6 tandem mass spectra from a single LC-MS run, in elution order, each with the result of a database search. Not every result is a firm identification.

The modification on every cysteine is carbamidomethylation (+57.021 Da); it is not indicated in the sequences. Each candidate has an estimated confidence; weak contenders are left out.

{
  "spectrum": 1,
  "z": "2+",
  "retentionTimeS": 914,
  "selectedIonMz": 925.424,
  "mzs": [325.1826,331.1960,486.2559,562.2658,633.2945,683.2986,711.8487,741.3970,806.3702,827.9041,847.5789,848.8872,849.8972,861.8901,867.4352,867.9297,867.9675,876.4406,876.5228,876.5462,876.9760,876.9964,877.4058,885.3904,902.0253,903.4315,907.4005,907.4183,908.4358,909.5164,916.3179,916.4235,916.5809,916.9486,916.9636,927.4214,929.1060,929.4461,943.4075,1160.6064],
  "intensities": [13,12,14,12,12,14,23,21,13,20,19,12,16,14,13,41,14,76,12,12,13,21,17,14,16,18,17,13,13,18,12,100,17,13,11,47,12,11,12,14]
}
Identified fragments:
331.1960	y3
885.3904	y8
908.4358	b10
827.9041	y18-H3PO4²⁺
876.4406	p-H3PO4²⁺
916.4235	p-H2O²⁺
First choice: PGPTPSGTNVGSSGRS(ph)PSK (40%) or PGPTPSGTNVGS(ph)SGRSPSK (10%) or PGPTPSGTNVGSS(ph)GRSPSK (10%)

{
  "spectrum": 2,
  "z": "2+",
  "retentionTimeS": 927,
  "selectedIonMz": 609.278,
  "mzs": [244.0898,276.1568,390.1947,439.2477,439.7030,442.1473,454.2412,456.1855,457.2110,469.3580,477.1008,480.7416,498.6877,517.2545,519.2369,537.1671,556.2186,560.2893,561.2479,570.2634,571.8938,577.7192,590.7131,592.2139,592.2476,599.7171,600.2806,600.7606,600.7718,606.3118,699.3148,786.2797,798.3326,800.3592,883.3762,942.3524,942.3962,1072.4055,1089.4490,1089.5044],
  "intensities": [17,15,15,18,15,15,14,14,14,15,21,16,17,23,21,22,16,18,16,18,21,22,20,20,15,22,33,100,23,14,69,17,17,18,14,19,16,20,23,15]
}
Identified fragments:
276.1568	y2
390.1947	y3
519.2369	y4
1089.4490	y8
699.3148	b5
942.3962	b7
1072.4055	y8-NH3
560.2893	p-H3PO4²⁺
600.2806	p-H2O²⁺
600.7606	p-NH3²⁺
456.1855	Y(ph)IV internal
First choice: KDY(ph)IVENEK (95%)

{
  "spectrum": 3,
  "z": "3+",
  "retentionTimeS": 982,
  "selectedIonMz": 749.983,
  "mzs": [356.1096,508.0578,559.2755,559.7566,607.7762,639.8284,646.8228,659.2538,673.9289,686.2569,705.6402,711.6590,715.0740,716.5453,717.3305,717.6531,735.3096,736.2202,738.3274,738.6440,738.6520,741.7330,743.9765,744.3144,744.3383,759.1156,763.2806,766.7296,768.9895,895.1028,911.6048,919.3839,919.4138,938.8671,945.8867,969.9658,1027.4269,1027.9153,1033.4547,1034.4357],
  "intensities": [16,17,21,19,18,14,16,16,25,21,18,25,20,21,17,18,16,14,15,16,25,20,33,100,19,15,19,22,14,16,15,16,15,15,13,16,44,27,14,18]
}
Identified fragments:
1033.4547	y9
919.3839	y16²⁺
1027.4269	y18²⁺
607.7762	b12-H3PO4²⁺
717.3305	p-H3PO4³⁺
743.9765	p-H2O³⁺
744.3144	p-NH3³⁺
First choice: GHTDTEGRPPS(ph)PPPTST(ph)PEK (25%) or GHTDTEGRPPS(ph)PPPTS(ph)TPEK (20%) or GHTDTEGRPPS(ph)PPPT(ph)STPEK (5%)

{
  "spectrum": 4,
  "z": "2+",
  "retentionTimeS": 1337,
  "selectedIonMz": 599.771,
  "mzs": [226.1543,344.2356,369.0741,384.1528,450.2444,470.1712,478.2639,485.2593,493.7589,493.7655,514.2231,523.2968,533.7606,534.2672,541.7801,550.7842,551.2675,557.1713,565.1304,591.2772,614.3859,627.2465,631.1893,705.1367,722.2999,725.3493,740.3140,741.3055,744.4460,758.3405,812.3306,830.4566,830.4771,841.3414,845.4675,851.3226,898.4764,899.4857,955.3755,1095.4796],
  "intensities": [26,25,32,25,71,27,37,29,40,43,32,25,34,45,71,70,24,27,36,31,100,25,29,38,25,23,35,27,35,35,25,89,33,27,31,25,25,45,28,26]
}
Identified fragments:
614.3859	y6
830.4566	y8
369.0741	b3
955.3755	b9
226.1543	y2-H2O
899.4857	y9-H3PO4
450.2444	y9-H3PO4²⁺
493.7589	y10-H3PO4²⁺
758.3405	b8-H3PO4
550.7842	p-H3PO4²⁺
First choice: NSS(ph)SESAIVPK (90%) or NSSS(ph)ESAIVPK (5%)

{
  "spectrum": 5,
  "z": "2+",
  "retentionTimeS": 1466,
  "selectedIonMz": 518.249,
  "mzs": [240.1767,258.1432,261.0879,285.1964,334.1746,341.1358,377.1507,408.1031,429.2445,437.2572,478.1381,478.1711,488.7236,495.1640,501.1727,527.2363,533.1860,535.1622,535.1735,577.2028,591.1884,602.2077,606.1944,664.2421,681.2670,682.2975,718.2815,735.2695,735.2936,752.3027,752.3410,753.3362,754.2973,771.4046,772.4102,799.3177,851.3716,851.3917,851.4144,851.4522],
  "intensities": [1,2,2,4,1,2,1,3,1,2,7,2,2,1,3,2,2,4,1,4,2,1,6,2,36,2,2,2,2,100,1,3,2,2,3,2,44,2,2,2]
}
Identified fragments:
681.2670	y4
341.1358	y4²⁺
752.3027	y5
851.3716	y6
258.1432	y2-NH3
501.1727	y3-NH3
664.2421	y4-NH3
735.2695	y5-NH3
334.1746	VAY internal
478.1381	AYY(ph) internal
535.1622	YY(ph)Q internal
577.2028	VAYY(ph) internal
606.1944	AYY(ph)Q internal
First choice: ALVAYY(ph)QK (85%)

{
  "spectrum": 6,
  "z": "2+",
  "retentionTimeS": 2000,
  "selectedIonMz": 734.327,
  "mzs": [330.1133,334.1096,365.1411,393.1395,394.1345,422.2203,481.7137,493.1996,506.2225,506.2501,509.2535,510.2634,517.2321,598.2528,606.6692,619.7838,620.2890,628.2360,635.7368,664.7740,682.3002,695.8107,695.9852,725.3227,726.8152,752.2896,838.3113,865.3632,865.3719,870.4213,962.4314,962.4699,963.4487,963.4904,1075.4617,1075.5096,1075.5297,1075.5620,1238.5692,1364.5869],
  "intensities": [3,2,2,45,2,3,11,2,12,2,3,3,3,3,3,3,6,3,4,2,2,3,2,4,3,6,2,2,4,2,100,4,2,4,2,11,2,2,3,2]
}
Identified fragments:
422.2203	y4
509.2535	y5
752.2896	y6
865.3719	y7
962.4314	y8
481.7137	y8²⁺
1075.5096	y9
1238.5692	y10
619.7838	y10²⁺
393.1395	b3
506.2225	b4
365.1411	a3
725.3227	p-H2O²⁺
628.2360	PLY(ph)SS internal
First choice: NDYLPLY(ph)SSSTK (99%)

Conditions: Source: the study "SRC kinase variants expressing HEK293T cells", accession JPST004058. Organism of origin: Homo sapiens. HEK293T cells expressing GFP-fused SRC kinase domain variants were compared with GFP-only control cells. Phosphopeptides were enriched and analysed by phosphoproteomics to study the effects of the variants. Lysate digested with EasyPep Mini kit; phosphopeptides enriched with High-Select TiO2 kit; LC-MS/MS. Conditions of this sample: strain: HEK293T; material: cell lysate; extract: TiO2 phosphopeptide enrichment. Digestion: trypsin.